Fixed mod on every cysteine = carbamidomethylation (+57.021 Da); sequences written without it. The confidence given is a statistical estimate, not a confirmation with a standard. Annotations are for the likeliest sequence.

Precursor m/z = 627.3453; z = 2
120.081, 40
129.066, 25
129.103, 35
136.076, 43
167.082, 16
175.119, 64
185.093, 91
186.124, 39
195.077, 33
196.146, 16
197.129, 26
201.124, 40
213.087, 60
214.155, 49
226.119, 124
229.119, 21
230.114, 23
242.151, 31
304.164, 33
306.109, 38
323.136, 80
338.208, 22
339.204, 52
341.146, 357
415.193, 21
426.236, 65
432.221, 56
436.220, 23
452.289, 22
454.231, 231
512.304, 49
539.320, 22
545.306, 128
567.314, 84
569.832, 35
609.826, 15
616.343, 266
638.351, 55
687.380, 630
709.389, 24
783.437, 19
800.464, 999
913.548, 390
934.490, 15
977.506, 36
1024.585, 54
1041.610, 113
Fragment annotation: 175.119 -> y1, 304.164 -> y2, 432.221 -> y3, 545.306 -> y4, 616.343 -> y5, 687.380 -> y6, 800.464 -> y7, 913.548 -> y8, 1041.610 -> y9, 569.832 -> y10^2+, 213.087 -> b2, 341.146 -> b3, 454.231 -> b4, 567.314 -> b5, 638.351 -> b6, 709.389 -> b7, 415.193 -> y3-17, 783.437 -> y7-17, 1024.585 -> y9-17, 512.304 -> y9-18^2+, 195.077 -> b2-18, 323.136 -> b3-18, 436.220 -> b4-18, 185.093 -> a2, 426.236 -> a4, 539.320 -> a5, 214.155 -> internal QI-28, 226.119 -> internal PQ, 242.151 -> internal QI, 339.204 -> internal PQI, 452.289 -> internal PQIL
Top candidate: N[Deamidated]PQILAALQER (99%)
Mods: deamidation on N1
Chemical formula: C54H92N16O18
Theoretical neutral mass: 1252.6776 Da
Mass error: -1.2 ppm
Intensity explained: 91%
Source protein: Nucleosome assembly protein 1-like 1 (NAP1L1, P55209)
Protein's organism: Homo sapiens
Order not fixed by the main ion series: none

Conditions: Sample source (organism): Homo sapiens. Spectra were acquired by HCD fragmentation.